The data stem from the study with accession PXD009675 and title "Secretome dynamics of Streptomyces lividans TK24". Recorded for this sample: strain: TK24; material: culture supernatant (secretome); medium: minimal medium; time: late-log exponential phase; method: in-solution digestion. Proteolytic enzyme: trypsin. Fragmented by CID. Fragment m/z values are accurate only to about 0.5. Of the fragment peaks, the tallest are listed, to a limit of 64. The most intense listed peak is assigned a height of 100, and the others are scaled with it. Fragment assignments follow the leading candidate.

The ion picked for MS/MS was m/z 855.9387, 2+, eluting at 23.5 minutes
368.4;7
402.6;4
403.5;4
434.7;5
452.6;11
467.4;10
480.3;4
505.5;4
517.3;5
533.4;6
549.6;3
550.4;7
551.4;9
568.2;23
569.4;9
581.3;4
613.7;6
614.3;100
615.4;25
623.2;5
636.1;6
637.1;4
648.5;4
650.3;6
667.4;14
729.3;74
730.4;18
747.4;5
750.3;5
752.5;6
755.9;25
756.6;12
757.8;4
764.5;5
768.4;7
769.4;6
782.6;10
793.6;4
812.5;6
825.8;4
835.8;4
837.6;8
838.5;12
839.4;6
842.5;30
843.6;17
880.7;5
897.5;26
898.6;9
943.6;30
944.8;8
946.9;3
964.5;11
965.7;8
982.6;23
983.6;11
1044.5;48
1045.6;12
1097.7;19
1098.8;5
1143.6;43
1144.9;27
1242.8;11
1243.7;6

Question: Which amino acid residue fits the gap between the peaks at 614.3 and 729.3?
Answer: It works out to 115.0, which fits aspartate (D) (residue mass 115.0).

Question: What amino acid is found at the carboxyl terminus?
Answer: Arginine, written R.

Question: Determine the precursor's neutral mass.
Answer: Computed: 1709.863 Da. Method: (m/z − 1.00728) × 2.

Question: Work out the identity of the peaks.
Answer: 517.3 y4, 614.3 y5 +P, 729.3 y6 +D, 842.5 y7 +I, 943.6 y8 +T, 1044.5 y9 +T, 1143.6 y10 +V, 1242.8 y11 +V, 755.9 y14^2 +PGN, 568.2 b6, 667.4 b7 +V, 768.4 b8 +T, 982.6 b10 +TI, 1097.7 b11 +D, 550.4 b6-18, 551.4 b6-17, 650.3 b7-17, 750.3 b8-18, 964.5 b10-18, 569.4 b6 isotope, 615.4 y5 isotope, 730.4 y6 isotope, 843.6 y7 isotope, 965.7 b10-18 isotope, 983.6 b10 isotope, 1045.6 y9 isotope, 1098.8 b11 isotope, 1243.7 y11 isotope

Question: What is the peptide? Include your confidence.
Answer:
* AEPGNVVTTIDPDVQR | almost certain

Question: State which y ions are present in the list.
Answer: y4, y5, y6, y7, y8, y9, y10, y11 and y14.